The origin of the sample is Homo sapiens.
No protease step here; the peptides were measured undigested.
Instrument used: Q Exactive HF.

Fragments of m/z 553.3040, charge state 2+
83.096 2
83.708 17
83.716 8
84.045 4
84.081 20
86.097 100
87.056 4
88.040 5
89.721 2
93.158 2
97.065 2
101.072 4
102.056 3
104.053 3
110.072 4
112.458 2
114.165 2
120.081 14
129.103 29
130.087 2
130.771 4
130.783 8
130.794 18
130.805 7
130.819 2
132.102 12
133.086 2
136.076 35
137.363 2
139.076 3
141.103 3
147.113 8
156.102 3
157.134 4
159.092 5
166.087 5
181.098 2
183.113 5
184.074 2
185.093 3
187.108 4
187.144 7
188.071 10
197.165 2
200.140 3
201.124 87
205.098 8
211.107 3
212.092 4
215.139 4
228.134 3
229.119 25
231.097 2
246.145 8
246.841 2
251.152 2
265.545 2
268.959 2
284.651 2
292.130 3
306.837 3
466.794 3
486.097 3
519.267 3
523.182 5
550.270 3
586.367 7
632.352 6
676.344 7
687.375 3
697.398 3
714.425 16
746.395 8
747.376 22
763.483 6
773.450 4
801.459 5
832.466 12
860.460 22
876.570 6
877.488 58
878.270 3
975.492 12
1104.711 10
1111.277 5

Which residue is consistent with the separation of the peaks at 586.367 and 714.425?
The gap comes to 128.058. The residue that fits is glutamine (Q), residue mass 128.059.

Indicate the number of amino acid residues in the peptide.
Its length is 9 residues.

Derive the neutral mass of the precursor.
1104.593 Da, the result of (m/z minus 1.00728) times 2.

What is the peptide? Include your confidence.
DIYQRALNL (prob. 99%)

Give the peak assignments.
imm Q-NH3 at 84.045 | imm L/I at 86.097 | imm N at 87.056 | a1 at 88.040 | imm Q at 101.072 | y1 at 132.102 | imm Y at 136.076 | a2 at 201.124 | b2-H2O at 211.107 | y2-H2O at 228.134 | b2 at 229.119 | y2 at 246.145 | internal YQ at 292.130 | internal YQRA at 519.267 | y5 at 586.367 | b5 at 676.344 | y6-NH3 at 697.398 | y6 at 714.425 | b6 at 747.376 | a7 at 832.466 | b7 at 860.460 | y7 at 877.488

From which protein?
Intermembrane lipid transfer protein VPS13B (VPS13B, Q7Z7G8), residues 1604 to 1612.

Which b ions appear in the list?
b2, b5, b6 and b7.

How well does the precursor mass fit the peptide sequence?
With a calculated m/z of 553.3037, the error comes to +0.6 ppm.

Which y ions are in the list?
y1, y2, y5, y6 and y7.